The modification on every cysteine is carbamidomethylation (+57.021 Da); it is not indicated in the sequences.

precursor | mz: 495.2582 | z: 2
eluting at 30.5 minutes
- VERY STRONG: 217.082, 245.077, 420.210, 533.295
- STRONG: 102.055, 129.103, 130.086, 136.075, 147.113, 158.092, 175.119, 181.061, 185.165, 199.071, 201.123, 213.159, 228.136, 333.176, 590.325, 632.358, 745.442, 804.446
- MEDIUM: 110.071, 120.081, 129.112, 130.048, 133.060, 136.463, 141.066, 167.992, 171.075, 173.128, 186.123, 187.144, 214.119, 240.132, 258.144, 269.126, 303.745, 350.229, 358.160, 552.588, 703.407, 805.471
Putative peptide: DEIVISGEK
Est. probability: 90%
Monoisotopic mass: 988.5077 Da | Error: -5.9 ppm | Explained intensity: 64% | Bond coverage: 6 of 8 | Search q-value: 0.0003 | Residues whose order the peaks leave open: D1-E2, G7-E8
What each peak is:
102.06,immonium E
129.10,y1-H2O
130.09,y1-NH3
147.11,y1
173.13,int IS-CO
185.17,int IV-CO
201.12,int IS
213.16,int IV
217.08,a2
245.08,b2
258.14,y2-H2O
333.18,y3
358.16,b3
420.21,y4
533.30,y5
632.36,y6
745.44,y7

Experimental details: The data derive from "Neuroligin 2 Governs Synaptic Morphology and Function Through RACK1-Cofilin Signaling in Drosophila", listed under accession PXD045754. Sampled organism(s): Drosophila melanogaster. Sample conditions: extract: affinity pull-down. The protease here was trypsin. The instrument was Q Exactive, and the fragmentation method was HCD.